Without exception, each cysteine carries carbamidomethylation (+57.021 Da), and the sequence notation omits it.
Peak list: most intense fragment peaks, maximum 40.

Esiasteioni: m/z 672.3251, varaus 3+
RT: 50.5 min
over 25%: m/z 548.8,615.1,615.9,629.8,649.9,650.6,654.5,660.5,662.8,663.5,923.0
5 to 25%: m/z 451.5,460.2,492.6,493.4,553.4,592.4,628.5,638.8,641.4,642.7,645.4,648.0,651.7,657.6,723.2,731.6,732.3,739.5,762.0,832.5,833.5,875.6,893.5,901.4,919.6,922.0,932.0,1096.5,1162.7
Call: DNTR[Label:13C(6)]PGANSPEMWSEAIK[Label:13C(6)]
Estimated probability: 90%
PTMs: a heavy SILAC label on R4 and a heavy SILAC label on K18
Elemental formula: C72[13C]12H131N25O30S
Precursor error: -4.1 ppm
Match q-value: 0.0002
Protein: ATP-dependent RNA helicase DDX1 (Ddx1, Q91VR5)
Residues: 473-490
Species: Mus musculus
Stretches of unproven order: D1-N2, T3-R4, P5-N8, P10-M12, S14-A16
Peak annotations: 451.5 = b9-H2O^2+ | 460.2 = b9^2+ | 493.4 = b4 | 548.8 = y9^2+ | 553.4 = y5 | 592.4 = y10^2+ | 629.8 = b12-H2O^2+ | 638.8 = b12^2+ | 732.3 = b13^2+ | 739.5 = y6 | 762.0 = y14^2+ | 832.5 = b8 | 875.6 = b16^2+ | 893.5 = y16^2+ | 919.6 = b9 | 923.0 = b17-H2O^2+ | 932.0 = b17^2+ | 1096.5 = y9

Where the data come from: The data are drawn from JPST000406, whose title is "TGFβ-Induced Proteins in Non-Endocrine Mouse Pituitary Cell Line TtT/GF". This sample is of Mus musculus origin. Sample conditions: strain: TtT/GF; material: cultured cells; silac mix: vehicle (light) and TGFβ (heavy); fraction: fraction 4. The protease used was trypsin. Note that the instrument was LTQ Orbitrap. The fragment scans are low resolution (about ±0.5 m/z).